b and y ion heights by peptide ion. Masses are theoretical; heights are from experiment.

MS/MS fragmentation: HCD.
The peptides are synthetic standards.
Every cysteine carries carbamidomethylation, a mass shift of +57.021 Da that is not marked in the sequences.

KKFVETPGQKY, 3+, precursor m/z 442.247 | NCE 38
1) Mz 129.102 Int 100 = b2^2
2) Mz 182.081 Int 18 = y1
3) Mz 257.197 Int 8 = b2
4) Mz 296.658 Int 45 = y5^2
5) Mz 310.176 Int 43 = y2
6) Mz 404.266 Int 6 = b3
7) Mz 438.235 Int 5 = y3
8) Mz 495.256 Int 32 = y4
9) Mz 503.334 Int 5 = b4
10) Mz 572.330 Int 1 = b10^2
11) Mz 592.309 Int 53 = y5
12) Mz 632.377 Int 8 = b5
13) Mz 693.357 Int 4 = y6
14) Mz 733.424 Int 4 = b6

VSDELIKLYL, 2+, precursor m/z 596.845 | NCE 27
1) Mz 132.102 Int 93 = y1
2) Mz 187.108 Int 91 = b2
3) Mz 295.165 Int 69 = y2
4) Mz 302.135 Int 23 = b3
5) Mz 431.177 Int 30 = b4
6) Mz 536.344 Int 94 = y4
7) Mz 544.261 Int 53 = b5
8) Mz 649.428 Int 88 = y5
9) Mz 657.345 Int 33 = b6
10) Mz 762.512 Int 56 = y6
11) Mz 891.555 Int 30 = y7
12) Mz 898.524 Int 100 = b8
13) Mz 1006.582 Int 88 = y8
14) Mz 1061.588 Int 76 = b9
15) Mz 1093.614 Int 93 = y9

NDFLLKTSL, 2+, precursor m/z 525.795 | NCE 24
1) Mz 132.102 Int 16 = y1
2) Mz 219.134 Int 16 = y2
3) Mz 230.077 Int 83 = b2
4) Mz 320.182 Int 9 = y3
5) Mz 337.726 Int 1 = y6^2
6) Mz 377.146 Int 93 = b3
7) Mz 411.260 Int 8 = y7^2
8) Mz 448.277 Int 54 = y4
9) Mz 460.248 Int 4 = b8^2
10) Mz 468.774 Int 2 = y8^2
11) Mz 490.230 Int 35 = b4
12) Mz 561.361 Int 100 = y5
13) Mz 603.314 Int 14 = b5
14) Mz 674.445 Int 88 = y6
15) Mz 731.409 Int 3 = b6
16) Mz 821.513 Int 81 = y7
17) Mz 832.456 Int 11 = b7
18) Mz 919.488 Int 13 = b8
19) Mz 936.540 Int 8 = y8

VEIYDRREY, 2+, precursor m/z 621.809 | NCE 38
1) Mz 182.081 Int 7 = y1
2) Mz 229.118 Int 100 = b2
3) Mz 312.167 Int 89 = y4^2
4) Mz 342.202 Int 11 = b3
5) Mz 369.680 Int 12 = y5^2
6) Mz 466.751 Int 11 = b7^2
7) Mz 467.225 Int 14 = y3
8) Mz 507.754 Int 45 = y7^2
9) Mz 531.272 Int 9 = b8^2
10) Mz 572.275 Int 10 = y8^2
11) Mz 620.293 Int 4 = b5
12) Mz 623.326 Int 17 = y4
13) Mz 738.353 Int 3 = y5
14) Mz 776.394 Int 4 = b6
15) Mz 901.416 Int 2 = y6
16) Mz 1014.500 Int 2 = y7

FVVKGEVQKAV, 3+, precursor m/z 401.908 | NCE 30
1) Mz 118.086 Int 41 = y1
2) Mz 189.123 Int 46 = y2
3) Mz 247.144 Int 41 = b2
4) Mz 317.218 Int 48 = y3
5) Mz 380.224 Int 8 = b7^2
6) Mz 429.756 Int 97 = y8^2
7) Mz 445.277 Int 18 = y4
8) Mz 479.290 Int 100 = y9^2
9) Mz 528.824 Int 31 = y10^2
10) Mz 544.345 Int 13 = y5
11) Mz 660.372 Int 14 = b6
12) Mz 730.409 Int 81 = y7
13) Mz 759.440 Int 8 = b7
14) Mz 858.504 Int 32 = y8

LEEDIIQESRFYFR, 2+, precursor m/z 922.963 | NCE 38
1) Mz 175.119 Int 70 = y1
2) Mz 243.134 Int 100 = b2
3) Mz 322.187 Int 13 = y2
4) Mz 372.177 Int 16 = b3
5) Mz 485.251 Int 13 = y3
6) Mz 487.203 Int 74 = b4
7) Mz 502.751 Int 3 = y7^2
8) Mz 566.780 Int 6 = y8^2
9) Mz 600.288 Int 18 = b5
10) Mz 623.322 Int 12 = y9^2
11) Mz 632.319 Int 21 = y4
12) Mz 679.864 Int 76 = y10^2
13) Mz 713.372 Int 3 = b6
14) Mz 737.378 Int 16 = y11^2
15) Mz 788.420 Int 2 = y5
16) Mz 801.899 Int 18 = y12^2
17) Mz 841.430 Int 3 = b7
18) Mz 866.420 Int 7 = y13^2
19) Mz 875.452 Int 10 = y6
20) Mz 970.473 Int 3 = b8
21) Mz 1004.495 Int 3 = y7
22) Mz 1132.553 Int 6 = y8
23) Mz 1213.606 Int 5 = b10
24) Mz 1245.637 Int 4 = y9
25) Mz 1360.674 Int 2 = b11
26) Mz 1523.738 Int 2 = b12
27) Mz 1670.806 Int 2 = b13

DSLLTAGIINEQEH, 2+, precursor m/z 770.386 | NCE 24
1) Mz 156.077 Int 11 = y1
2) Mz 203.066 Int 5 = b2
3) Mz 285.119 Int 3 = y2
4) Mz 316.150 Int 53 = b3
5) Mz 413.178 Int 7 = y3
6) Mz 429.234 Int 30 = b4
7) Mz 470.230 Int 14 = y8^2
8) Mz 505.749 Int 3 = y9^2
9) Mz 530.282 Int 22 = b5
10) Mz 542.221 Int 8 = y4
11) Mz 556.273 Int 6 = y10^2
12) Mz 601.319 Int 10 = b6
13) Mz 612.815 Int 10 = y11^2
14) Mz 656.263 Int 37 = y5
15) Mz 658.341 Int 18 = b7
16) Mz 669.357 Int 4 = y12^2
17) Mz 769.348 Int 62 = y6
18) Mz 771.425 Int 18 = b8
19) Mz 882.432 Int 20 = y7
20) Mz 884.509 Int 4 = b9
21) Mz 939.453 Int 100 = y8
22) Mz 1010.490 Int 61 = y9
23) Mz 1111.538 Int 78 = y10
24) Mz 1127.594 Int 1 = b11
25) Mz 1224.622 Int 11 = y11

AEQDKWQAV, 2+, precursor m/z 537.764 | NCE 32
1) Mz 118.086 Int 61 = y1
2) Mz 189.123 Int 82 = y2
3) Mz 201.087 Int 100 = b2
4) Mz 317.182 Int 6 = y3
5) Mz 329.146 Int 16 = b3
6) Mz 379.677 Int 8 = b6^2
7) Mz 443.706 Int 13 = b7^2
8) Mz 444.173 Int 16 = b4
9) Mz 503.261 Int 9 = y4
10) Mz 572.267 Int 13 = b5
11) Mz 631.356 Int 12 = y5
12) Mz 746.383 Int 35 = y6
13) Mz 758.347 Int 36 = b6
14) Mz 874.442 Int 41 = y7
15) Mz 886.405 Int 40 = b7
16) Mz 957.442 Int 13 = b8